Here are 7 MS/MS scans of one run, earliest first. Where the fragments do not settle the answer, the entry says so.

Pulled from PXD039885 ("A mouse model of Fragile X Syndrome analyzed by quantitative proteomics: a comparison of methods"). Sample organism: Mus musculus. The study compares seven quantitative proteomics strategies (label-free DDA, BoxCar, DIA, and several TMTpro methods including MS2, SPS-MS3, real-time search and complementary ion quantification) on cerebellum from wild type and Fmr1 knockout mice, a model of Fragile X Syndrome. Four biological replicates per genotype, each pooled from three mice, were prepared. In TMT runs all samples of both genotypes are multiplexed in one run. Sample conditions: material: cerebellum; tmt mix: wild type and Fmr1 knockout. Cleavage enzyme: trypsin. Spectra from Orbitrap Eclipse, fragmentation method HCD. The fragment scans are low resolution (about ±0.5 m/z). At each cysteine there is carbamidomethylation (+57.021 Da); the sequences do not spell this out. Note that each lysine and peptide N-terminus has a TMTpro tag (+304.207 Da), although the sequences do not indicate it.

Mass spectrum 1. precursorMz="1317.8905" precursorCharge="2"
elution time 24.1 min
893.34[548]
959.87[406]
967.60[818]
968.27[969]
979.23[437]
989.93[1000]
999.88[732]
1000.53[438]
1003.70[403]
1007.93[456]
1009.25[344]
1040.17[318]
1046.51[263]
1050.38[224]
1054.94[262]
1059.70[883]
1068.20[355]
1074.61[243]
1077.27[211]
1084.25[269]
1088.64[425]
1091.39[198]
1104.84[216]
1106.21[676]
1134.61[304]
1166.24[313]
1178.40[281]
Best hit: not identified

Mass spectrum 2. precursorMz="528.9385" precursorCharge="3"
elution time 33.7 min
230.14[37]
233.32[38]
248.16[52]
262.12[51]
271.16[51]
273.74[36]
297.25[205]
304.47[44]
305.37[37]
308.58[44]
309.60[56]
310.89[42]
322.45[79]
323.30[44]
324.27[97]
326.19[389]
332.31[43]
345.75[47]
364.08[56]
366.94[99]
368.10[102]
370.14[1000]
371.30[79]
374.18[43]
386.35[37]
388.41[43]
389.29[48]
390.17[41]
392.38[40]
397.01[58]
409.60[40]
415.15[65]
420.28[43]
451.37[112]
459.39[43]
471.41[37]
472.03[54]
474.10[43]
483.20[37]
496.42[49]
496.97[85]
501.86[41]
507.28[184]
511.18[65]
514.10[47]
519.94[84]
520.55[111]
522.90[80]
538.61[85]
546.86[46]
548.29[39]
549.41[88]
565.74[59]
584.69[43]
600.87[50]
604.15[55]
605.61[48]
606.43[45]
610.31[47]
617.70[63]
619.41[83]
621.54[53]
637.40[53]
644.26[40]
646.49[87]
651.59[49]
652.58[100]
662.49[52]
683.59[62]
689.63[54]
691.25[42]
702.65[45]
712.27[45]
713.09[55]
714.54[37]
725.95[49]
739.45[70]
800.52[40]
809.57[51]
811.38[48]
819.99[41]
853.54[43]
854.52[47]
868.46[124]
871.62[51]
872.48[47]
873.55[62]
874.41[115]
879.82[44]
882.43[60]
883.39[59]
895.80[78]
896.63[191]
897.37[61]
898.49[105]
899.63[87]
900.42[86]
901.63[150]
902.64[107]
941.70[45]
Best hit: no peptide assigned

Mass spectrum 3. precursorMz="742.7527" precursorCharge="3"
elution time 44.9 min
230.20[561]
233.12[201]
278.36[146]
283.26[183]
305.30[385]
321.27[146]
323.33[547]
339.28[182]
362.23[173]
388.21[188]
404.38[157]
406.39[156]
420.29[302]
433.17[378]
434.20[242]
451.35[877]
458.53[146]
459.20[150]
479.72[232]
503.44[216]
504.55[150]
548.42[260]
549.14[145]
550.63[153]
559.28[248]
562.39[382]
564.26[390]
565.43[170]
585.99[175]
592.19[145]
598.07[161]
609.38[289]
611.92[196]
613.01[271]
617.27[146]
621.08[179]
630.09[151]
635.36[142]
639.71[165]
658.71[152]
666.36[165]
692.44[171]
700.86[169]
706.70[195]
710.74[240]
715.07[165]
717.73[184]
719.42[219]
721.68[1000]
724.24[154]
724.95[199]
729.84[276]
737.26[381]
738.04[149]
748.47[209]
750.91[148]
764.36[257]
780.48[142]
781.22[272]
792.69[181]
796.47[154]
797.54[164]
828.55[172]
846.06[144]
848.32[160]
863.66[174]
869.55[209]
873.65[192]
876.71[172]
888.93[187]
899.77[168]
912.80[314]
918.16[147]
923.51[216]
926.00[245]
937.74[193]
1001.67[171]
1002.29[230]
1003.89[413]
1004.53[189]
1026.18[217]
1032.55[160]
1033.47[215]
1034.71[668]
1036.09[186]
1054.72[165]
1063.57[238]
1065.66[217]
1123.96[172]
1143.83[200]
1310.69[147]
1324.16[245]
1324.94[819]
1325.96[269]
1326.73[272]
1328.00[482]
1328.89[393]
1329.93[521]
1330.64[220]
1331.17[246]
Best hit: unidentified

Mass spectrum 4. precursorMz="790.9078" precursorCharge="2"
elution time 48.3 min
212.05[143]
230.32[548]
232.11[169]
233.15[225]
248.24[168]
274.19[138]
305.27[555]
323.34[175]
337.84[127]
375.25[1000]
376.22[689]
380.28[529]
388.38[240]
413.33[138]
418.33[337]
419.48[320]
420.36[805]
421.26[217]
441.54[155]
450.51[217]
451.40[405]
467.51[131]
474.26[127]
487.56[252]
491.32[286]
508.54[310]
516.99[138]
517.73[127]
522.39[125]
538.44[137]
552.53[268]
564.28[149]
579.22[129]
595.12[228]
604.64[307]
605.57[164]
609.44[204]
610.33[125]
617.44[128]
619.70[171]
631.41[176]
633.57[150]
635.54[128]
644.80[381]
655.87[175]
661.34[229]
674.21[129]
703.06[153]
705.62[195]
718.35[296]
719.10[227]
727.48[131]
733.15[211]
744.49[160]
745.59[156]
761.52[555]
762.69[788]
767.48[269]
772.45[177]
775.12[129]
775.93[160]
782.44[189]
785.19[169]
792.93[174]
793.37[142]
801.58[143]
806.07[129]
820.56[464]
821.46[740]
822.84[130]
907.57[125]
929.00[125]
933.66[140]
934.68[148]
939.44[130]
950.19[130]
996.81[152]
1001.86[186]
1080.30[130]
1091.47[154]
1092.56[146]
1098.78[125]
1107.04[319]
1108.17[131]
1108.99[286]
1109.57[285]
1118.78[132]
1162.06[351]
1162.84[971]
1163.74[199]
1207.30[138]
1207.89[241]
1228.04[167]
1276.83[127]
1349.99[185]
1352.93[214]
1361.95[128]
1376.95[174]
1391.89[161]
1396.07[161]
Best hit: DALTDLTGDAER
Assignment confidence: 60%
Fragment annotation:
y_3+ 375.25
y_7+ 761.52
b_1+ 420.36
b_2+ 491.32
b_3+ 604.64
b_4+ 705.62
b_5+ 820.56
b_6+ 933.66
y_6-NH3+ 631.41
y_7-NH3+ 744.49
b_1+ M+1 421.26

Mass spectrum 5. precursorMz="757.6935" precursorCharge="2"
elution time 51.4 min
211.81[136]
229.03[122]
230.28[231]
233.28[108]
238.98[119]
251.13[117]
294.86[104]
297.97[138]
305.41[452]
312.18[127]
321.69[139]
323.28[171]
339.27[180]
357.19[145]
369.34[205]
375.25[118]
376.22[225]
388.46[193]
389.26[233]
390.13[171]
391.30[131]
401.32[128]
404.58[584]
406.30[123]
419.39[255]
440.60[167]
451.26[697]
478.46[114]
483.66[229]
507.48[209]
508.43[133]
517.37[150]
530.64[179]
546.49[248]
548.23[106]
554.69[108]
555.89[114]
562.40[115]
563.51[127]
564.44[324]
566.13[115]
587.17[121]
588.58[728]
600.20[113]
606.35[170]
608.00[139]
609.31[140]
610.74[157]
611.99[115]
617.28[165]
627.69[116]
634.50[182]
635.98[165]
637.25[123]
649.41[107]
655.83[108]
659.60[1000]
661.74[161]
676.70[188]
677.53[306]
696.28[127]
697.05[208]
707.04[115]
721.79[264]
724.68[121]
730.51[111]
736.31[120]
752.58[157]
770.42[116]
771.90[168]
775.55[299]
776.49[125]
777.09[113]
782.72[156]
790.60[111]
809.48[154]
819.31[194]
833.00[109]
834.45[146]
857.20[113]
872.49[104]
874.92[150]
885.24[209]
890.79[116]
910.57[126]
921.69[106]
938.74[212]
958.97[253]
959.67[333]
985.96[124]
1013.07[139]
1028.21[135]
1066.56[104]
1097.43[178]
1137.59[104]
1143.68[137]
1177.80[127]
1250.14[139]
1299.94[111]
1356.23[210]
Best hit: none found

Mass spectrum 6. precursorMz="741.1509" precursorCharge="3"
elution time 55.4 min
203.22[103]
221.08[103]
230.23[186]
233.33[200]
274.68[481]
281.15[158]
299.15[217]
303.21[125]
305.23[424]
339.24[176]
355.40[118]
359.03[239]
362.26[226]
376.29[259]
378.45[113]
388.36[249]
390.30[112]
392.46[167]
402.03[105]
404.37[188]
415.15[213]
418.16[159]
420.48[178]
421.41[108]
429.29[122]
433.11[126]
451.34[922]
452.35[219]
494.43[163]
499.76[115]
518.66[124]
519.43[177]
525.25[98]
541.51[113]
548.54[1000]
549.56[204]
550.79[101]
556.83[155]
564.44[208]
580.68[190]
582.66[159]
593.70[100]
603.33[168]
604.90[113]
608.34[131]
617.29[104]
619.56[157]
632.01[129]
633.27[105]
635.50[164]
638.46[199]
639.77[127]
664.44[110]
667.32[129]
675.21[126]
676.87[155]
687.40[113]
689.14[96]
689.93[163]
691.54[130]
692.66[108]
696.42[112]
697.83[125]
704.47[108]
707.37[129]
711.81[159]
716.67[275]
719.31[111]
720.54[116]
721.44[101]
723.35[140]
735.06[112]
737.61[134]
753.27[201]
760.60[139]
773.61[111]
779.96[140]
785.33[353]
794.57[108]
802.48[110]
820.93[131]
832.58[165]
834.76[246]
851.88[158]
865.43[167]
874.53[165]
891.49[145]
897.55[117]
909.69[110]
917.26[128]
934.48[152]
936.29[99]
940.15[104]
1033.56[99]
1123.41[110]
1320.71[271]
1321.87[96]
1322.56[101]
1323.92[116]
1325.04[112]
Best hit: unknown

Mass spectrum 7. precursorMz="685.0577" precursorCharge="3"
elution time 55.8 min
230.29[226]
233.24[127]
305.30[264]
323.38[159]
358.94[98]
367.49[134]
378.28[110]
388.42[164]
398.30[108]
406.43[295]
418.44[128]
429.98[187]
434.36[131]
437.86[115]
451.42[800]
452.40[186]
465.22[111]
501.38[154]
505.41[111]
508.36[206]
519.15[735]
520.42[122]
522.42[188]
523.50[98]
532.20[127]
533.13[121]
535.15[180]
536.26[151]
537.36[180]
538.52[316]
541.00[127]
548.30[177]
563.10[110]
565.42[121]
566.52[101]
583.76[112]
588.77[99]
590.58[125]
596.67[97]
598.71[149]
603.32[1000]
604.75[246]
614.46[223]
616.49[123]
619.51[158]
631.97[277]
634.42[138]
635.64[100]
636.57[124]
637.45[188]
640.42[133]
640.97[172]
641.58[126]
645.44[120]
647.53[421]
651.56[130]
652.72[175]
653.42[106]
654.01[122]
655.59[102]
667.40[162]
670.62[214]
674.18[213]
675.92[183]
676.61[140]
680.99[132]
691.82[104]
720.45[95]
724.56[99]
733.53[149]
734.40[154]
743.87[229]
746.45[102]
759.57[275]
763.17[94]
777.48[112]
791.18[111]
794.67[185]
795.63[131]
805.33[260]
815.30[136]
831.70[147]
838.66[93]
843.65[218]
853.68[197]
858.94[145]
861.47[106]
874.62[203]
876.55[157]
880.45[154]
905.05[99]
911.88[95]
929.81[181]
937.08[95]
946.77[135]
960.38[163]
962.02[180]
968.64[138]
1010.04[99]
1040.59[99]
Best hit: LGGLNVAYSPYYK
Assignment confidence: 99%
Monoisotopic mass: 2052.1541 Da
Mass error: -1.4 ppm
From protein: Apoptosis-resistant E3 ubiquitin protein ligase 1 (Arel1, Q8CHG5)
Fragment annotation:
y_1+ 451.42
y_2+ 614.46
y_3+ 777.48
y_4+ 874.62
y_6++ 563.10
y_8++ 647.53
b_1+ 418.44
b_4+ 645.44
b_5+ 759.57
b_6++ 429.98
b_9++ 590.58
b_11++ 720.45
y_1+ M+1 452.40